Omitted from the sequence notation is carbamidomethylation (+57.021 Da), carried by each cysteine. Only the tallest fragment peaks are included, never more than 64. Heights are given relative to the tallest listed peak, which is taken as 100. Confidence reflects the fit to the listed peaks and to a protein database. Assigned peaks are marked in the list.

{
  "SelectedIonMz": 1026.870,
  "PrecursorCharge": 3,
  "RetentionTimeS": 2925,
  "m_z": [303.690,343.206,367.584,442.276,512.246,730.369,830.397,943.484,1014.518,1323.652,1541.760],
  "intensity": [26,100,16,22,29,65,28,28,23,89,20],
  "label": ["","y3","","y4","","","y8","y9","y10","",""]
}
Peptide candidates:
1) TVAANVFTHPEIATVGISQQAIDSGEVPAR, probability 0.60
2) something else, probability 0.40

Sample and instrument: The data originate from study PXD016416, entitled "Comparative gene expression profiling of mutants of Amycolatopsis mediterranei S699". The biological source of the sample is Amycolatopsis mediterranei S699. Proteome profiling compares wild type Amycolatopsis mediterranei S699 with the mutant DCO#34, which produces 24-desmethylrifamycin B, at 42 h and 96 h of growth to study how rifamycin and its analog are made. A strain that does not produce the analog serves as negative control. Conditions of this sample: material: cells. Digestion: trypsin. Source instrument: Q Exactive.